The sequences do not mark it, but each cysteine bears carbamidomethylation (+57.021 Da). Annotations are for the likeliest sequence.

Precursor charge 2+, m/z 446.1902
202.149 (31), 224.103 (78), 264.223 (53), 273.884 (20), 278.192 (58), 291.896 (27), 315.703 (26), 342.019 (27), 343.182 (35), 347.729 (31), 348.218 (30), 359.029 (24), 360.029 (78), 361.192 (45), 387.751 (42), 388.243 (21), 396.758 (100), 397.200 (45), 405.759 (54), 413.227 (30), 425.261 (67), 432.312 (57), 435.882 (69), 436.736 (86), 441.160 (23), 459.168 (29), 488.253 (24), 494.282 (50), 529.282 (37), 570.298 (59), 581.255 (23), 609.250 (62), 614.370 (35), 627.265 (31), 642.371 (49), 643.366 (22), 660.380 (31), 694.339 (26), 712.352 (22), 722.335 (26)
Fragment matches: b3-H3PO4 = 224.103 | y2 = 278.192 | parent-H3PO4^2+ = 397.200 | y4 = 570.298
Best match: S(+79.97)PGYEPR(+6.02), probability 0.30; something unlisted, probability 0.70
Neutral mass: 890.366 Da

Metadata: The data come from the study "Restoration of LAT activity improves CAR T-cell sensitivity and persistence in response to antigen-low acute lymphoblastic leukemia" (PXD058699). The biological material was derived from Homo sapiens. The sample: strain: Jurkat (CD22BBz CAR clone) co-incubated with NALM6; material: cells; time: 15 min co-incubation; extract: phosphopeptides (TiO2 and Fe-NTA enrichment); fraction: high pH fraction 6. The peptides come from proteins digested with trypsin. These are HCD spectra acquired on Q Exactive HF-X.